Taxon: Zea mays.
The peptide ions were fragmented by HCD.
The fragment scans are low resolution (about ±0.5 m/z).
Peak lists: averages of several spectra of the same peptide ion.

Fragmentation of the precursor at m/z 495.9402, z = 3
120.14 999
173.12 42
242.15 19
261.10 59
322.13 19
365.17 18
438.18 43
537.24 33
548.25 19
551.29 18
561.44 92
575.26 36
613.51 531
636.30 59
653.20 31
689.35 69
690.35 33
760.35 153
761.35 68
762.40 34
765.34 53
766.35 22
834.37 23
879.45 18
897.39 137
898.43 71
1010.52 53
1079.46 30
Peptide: FLSQLHADISNLK (secure, 99%)
PTMs: none; Calculated mass: 1484.7987 Da; Bond coverage: 5 of 12; Source protein: Bifunctional aspartokinase/homoserine dehydrogenase 1, chloroplastic (AKHSDH1, P49079); Protein positions: 180-192; Taxon: Zea mays
Peak assignments:
| m/z | ion |
|---|---|
| 120.14 | immonium F |
| 613.51 | y11++ |
| 760.35 | y7 |
| 897.39 | y8 |
| 898.43 | y8 isotope |
| 689.35 | y6 |
| 761.35 | y7 isotope |
| 261.10 | b2 |
| 1010.52 | y9 |
| 690.35 | y6 isotope |
| 242.15 | y2-H2O |